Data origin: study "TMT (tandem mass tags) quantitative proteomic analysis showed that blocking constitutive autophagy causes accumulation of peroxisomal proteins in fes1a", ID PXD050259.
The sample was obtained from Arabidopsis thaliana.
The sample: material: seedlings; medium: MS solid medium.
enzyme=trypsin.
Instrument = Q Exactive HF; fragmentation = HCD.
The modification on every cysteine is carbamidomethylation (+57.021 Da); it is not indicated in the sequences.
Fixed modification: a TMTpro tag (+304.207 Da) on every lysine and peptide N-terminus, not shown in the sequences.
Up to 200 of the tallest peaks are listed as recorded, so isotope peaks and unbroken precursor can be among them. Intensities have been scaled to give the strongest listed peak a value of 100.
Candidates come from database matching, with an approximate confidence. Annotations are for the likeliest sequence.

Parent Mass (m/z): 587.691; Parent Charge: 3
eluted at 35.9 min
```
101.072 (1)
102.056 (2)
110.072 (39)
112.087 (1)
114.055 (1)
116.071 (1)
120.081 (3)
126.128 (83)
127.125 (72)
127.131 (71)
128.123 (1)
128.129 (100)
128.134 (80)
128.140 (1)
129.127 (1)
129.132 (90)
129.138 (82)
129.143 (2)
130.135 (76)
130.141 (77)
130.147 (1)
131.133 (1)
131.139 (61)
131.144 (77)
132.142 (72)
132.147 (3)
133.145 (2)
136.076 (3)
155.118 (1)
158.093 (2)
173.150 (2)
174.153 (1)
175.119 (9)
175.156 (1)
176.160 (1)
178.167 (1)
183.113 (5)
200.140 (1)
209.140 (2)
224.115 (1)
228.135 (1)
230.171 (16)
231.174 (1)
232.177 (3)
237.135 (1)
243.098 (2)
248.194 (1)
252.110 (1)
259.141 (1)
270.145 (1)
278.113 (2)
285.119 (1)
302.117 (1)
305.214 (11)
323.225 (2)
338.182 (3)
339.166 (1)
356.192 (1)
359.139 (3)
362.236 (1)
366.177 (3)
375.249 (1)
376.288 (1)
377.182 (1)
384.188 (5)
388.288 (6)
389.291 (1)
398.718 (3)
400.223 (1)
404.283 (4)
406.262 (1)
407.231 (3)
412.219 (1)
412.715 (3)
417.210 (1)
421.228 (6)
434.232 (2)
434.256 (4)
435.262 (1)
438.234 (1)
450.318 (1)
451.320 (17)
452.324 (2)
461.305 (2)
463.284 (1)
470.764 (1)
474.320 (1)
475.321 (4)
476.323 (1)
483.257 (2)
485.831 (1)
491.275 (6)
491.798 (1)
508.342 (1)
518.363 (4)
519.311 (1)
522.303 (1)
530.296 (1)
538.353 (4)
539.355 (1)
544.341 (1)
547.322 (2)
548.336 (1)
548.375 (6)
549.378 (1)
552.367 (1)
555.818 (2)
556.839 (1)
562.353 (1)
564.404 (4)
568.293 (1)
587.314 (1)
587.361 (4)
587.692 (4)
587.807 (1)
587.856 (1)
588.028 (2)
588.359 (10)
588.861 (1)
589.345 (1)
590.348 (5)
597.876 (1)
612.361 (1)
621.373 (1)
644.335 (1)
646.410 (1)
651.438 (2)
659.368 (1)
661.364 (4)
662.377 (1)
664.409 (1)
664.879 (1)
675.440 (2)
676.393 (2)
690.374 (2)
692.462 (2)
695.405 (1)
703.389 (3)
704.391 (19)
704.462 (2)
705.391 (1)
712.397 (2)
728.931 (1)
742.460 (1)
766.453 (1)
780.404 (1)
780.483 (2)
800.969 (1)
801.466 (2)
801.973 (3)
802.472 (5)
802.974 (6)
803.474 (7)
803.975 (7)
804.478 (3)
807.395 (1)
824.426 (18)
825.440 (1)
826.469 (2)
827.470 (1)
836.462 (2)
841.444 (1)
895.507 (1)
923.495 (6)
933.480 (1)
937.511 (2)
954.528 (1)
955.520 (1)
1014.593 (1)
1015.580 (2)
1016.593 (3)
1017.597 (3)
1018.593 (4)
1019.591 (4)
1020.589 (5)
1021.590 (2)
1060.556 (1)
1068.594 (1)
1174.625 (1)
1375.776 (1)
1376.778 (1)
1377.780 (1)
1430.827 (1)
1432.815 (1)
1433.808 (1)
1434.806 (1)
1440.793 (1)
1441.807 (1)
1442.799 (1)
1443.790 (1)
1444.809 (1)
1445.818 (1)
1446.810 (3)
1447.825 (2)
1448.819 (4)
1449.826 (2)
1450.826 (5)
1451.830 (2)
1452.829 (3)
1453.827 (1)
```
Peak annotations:
- 451.320: y1 +K
- 538.353: y2 +S
- 651.438: y3 +L
- 780.483: y4 +E
- 895.507: y5 +D
- 664.409: y6^2 +K
- 434.256: b1 +E
- 555.818: b4^2 +KDE
- 612.361: b5^2 +L
- 406.262: a1
- 587.692: parent^3
- 102.056: imm E
- 305.214: cleaved tag
- 126.128: reporter ion
- 127.125: reporter ion
- 127.131: reporter ion
- 128.123: reporter ion
- 128.129: reporter ion
- 128.134: reporter ion
- 128.140: reporter ion
- 129.127: reporter ion
- 129.132: reporter ion
- 129.138: reporter ion
- 129.143: reporter ion
- 130.135: reporter ion
- 130.141: reporter ion
- 130.147: reporter ion
- 131.133: reporter ion
- 131.139: reporter ion
- 131.144: reporter ion
- 132.142: reporter ion
- 132.147: reporter ion
- 133.145: reporter ion
- 435.262: b1 13C
- 452.324: y1 13C
- 539.355: y2 13C
- 588.028: parent^3 13C
Best match: EKDELSK 0.90
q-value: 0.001